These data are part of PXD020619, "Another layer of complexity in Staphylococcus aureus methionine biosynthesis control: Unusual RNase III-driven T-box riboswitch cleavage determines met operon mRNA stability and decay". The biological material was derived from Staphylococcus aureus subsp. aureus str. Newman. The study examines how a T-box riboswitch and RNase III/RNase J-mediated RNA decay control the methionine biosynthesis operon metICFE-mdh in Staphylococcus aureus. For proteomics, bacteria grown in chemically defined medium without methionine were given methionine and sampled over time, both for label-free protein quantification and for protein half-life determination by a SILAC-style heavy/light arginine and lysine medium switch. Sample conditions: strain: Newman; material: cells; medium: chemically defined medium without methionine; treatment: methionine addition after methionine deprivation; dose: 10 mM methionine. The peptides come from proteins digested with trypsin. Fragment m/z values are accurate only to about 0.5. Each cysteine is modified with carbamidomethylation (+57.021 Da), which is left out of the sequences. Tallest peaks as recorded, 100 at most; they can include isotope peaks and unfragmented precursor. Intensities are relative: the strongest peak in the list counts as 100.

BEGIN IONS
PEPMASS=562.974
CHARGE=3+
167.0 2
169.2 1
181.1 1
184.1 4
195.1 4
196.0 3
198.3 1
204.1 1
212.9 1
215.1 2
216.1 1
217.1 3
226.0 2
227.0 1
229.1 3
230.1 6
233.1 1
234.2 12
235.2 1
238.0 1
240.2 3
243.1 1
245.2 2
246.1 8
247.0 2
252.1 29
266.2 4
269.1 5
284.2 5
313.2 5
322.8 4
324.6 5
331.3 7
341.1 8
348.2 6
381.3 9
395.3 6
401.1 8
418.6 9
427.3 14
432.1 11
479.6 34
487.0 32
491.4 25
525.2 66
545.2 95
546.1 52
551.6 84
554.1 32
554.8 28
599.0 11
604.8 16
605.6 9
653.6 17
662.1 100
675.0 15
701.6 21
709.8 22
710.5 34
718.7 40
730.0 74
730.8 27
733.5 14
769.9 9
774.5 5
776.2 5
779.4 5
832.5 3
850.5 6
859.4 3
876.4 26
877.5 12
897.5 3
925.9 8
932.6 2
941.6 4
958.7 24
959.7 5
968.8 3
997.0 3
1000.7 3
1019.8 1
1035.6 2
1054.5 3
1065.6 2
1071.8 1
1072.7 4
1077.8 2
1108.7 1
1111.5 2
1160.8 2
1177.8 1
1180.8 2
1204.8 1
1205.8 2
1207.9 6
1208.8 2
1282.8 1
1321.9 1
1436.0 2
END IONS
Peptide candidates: {"NNK(+8.01)NNK(+8.01)PQNQPAAPK(+8.01)": "very high"}
Molecular formula: C51[13C]18H115N19[15N]6O23
Share of listed intensity explained: 45%
Bond coverage: 8 of 14
From protein: Translation initiation factor IF-2 (infB, A6QGG8)
Position in protein: 106-120
Measured neutral mass: 1685.900 Da
Peak annotations: 662.1: y12(2+); 730.0: y13(2+); 525.2: y14(3+); 718.7: b13(2+); 479.6: b13(3+) or y9(2+); 487.0: y13(3+); 252.1: y2; 491.4: y5; 958.7: y9; 709.8: b13-H2O(2+); 701.6: a6; 604.8: y11(2+); 733.5: y7; 234.2: y2-H2O; 599.0: b10(2+); 246.1: y5(2+); 348.2: b3-NH3; 959.7: y9+i; 941.6: y9-NH3; 240.2: b4(2+); 229.1: b2